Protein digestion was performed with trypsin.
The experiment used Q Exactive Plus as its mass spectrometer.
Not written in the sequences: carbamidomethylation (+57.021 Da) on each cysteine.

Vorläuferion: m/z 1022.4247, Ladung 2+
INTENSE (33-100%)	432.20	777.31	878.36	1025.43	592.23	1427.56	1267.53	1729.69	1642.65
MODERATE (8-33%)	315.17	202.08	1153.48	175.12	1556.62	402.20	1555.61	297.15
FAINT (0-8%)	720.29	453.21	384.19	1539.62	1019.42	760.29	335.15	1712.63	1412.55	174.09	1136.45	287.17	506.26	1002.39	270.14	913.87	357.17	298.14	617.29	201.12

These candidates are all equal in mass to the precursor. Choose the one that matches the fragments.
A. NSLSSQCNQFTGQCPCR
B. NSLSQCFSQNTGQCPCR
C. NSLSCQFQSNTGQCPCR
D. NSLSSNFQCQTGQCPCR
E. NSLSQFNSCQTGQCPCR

A, sequence NSLSSQCNQFTGQCPCR.

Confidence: confident, 99%
Interpreted peaks:
175.12 → y1
335.15 → y2
432.20 → y3
592.23 → y4
720.29 → y5
878.36 → y7
1025.43 → y8
1153.48 → y9
1427.56 → y11
1555.61 → y12
1642.65 → y13
1729.69 → y14
202.08 → b2
315.17 → b3
402.20 → b4
617.29 → b6
777.31 → b7
1019.42 → b9
1267.53 → b11
1136.45 → y9-17
297.15 → b3-18
298.14 → b3-17
384.19 → b4-18
760.29 → b7-17
1002.39 → b9-17
174.09 → a2
287.17 → a3
201.12 → SL internal
1556.62 → y12 isotope